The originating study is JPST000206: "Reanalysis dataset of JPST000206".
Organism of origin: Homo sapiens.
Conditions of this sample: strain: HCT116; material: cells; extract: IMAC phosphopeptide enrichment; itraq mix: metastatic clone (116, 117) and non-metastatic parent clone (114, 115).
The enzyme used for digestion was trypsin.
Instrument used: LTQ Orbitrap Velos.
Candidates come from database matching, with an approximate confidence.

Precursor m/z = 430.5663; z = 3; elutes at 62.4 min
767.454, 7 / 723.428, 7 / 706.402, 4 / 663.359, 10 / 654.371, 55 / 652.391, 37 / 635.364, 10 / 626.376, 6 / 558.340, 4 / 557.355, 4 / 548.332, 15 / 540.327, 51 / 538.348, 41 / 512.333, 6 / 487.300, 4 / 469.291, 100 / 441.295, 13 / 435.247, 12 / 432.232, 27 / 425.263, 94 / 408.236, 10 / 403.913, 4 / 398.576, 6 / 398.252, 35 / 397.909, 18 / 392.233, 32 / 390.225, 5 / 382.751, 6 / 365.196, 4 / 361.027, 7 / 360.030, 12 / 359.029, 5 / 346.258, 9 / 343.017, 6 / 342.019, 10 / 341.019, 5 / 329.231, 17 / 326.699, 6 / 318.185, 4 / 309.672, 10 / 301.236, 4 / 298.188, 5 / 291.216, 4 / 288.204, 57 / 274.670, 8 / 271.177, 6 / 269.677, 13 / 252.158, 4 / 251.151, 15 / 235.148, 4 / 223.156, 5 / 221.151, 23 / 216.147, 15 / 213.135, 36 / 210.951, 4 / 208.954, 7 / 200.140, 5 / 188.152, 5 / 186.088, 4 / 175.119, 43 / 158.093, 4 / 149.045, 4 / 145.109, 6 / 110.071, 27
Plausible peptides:
* (itraq4)-AIS(ph)AANLHLR (near certain)
Modifications: an iTRAQ 4-plex tag on the N-terminus and phosphorylation on S3
Mass error: -0.3 ppm
Explained intensity: 73%
Backbone bonds with an ion: 8 of 9
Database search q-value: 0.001
Neutral mass: 1288.677 Da
Stretches of unproven order: S3-A4
Annotation: H immonium at 110.071; whole tag at 145.109; y1-NH3 at 158.093; y1 at 175.119; internal AN at 186.088; a1 at 188.152; y3++ at 213.135; b1 at 216.147; internal LH-CO at 223.156; internal LH at 251.151; internal LH isotope at 252.158; y4++ at 269.677; y2-NH3 at 271.177; y2 at 288.204; a2 at 301.236; y5-NH3++ at 318.185; y5++ at 326.699; b2 at 329.231; internal NLH at 365.196; prec-H3PO4+++ at 397.909; b3-H3PO4 at 398.252; y3-NH3 at 408.236; y3 at 425.263; b4-H3PO4 at 469.291; y4 at 538.348; b5-H3PO4 at 540.327; y5-NH3 at 635.364; y5 at 652.391; b6-H3PO4 at 654.371; y6-NH3 at 706.402; y6 at 723.428; b7-H3PO4 at 767.454